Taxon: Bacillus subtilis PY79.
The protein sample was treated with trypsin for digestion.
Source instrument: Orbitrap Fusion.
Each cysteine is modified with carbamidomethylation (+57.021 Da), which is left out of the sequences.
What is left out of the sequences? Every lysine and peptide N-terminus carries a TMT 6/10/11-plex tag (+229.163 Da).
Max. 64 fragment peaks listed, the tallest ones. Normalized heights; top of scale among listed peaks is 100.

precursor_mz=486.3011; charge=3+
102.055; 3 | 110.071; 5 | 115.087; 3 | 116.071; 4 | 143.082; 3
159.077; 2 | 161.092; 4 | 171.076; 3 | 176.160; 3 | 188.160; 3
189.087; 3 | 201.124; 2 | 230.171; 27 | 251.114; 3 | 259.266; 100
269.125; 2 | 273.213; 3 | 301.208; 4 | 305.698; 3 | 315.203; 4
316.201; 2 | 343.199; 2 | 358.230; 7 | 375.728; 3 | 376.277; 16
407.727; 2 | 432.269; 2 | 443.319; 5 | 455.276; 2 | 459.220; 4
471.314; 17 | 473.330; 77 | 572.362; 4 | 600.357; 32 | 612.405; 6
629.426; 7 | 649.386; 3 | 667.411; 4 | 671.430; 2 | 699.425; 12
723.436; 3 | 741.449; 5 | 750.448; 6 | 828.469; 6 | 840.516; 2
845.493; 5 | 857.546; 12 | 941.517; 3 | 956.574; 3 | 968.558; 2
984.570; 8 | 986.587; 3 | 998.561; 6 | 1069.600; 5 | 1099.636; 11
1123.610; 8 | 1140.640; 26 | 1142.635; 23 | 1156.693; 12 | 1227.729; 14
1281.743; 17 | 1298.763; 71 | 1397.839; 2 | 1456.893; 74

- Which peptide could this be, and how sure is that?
  AGIEVERPK (prob. 99%)

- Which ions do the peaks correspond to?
  102.055 [imm E], 230.171 [tag ion], 273.213 [a1], 301.208 [b1], 358.230 [b2], 376.277 [y1], 443.319 [a3], 471.314 [b3], 473.330 [y2], 572.362 [a4], 600.357 [b4], 612.405 [y3-NH3], 629.426 [y3], 671.430 [a5], 699.425 [b5], 741.449 [y4-NH3], 828.469 [b6], 840.516 [y5-NH3], 857.546 [y5], 956.574 [a7], 984.570 [b7], 986.587 [y6], 1156.693 [y8], 1456.893 [precursor]